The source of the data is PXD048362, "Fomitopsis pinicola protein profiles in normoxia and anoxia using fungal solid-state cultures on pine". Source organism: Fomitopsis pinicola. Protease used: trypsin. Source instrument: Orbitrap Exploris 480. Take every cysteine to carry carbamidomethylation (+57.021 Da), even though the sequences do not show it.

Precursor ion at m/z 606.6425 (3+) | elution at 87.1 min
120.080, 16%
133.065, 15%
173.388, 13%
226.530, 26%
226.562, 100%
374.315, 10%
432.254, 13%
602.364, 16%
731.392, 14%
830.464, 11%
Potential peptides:
#1 LSDSEEEVVVEAVGSLR	90%
Modified residues: none
Molecular formula: C76H128N20O31
Precursor error: +0.1 ppm
Explained intensity: 23%
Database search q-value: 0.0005
From protein: SYO1-like TPR repeats domain-containing protein (FOMPIDRAFT_1040483, S8FYR9)
Observed mass: 1816.906 Da
Order taken from the database: L1-V9, A12-V13, G14-R17
Annotated peaks:
m/z 432.254: y4
m/z 602.364: y6
m/z 731.392: y7
m/z 830.464: y8